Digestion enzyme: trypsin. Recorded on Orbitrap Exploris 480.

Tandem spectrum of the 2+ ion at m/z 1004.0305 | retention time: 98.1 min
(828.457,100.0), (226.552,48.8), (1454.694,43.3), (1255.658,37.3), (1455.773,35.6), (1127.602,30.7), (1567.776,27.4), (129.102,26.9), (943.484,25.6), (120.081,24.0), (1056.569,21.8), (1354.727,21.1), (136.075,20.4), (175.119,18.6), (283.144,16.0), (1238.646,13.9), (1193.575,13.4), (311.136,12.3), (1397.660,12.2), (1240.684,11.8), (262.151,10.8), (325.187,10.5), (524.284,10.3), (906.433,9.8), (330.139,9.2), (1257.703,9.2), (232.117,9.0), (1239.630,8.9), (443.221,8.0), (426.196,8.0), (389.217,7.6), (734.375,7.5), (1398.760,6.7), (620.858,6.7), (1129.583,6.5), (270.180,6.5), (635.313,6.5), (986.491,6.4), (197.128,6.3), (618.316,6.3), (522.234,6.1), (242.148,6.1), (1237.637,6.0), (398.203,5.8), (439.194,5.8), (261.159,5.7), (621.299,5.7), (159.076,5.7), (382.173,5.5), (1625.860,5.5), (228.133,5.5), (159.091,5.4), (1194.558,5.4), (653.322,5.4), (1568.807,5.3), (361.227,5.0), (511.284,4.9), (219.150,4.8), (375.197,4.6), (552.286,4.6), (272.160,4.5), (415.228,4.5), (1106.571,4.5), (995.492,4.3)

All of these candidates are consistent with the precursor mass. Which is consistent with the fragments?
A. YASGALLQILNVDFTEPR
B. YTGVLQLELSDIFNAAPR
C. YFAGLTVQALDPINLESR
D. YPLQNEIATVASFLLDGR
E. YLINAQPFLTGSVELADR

Selected: C, YFAGLTVQALDPINLESR. Series b and y, matched ions: 1 for A, 2 for B, 16 for C, 2 for D and 1 for E.

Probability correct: 99%
Ions assigned:
  120.081 imm(F)
  136.075 imm(Y)
  175.119 y1
  228.133 internal-VQ
  242.148 internal-AGL
  262.151 y2
  272.160 internal-GLT
  283.144 a2
  311.136 b2
  325.187 internal-PIN
  382.173 b3
  389.217 internal-FAGL
  439.194 b4
  524.284 a5
  552.286 b5
  618.316 y5
  635.313 b6-18
  653.322 b6
  734.375 b7-18
  828.457 y7
  943.484 y8
  1056.569 y9
  1127.602 y10
  1237.637 y11-18
  1238.646 y11-17
  1255.658 y11
  1354.727 y12
  1455.773 y13
  1625.860 y15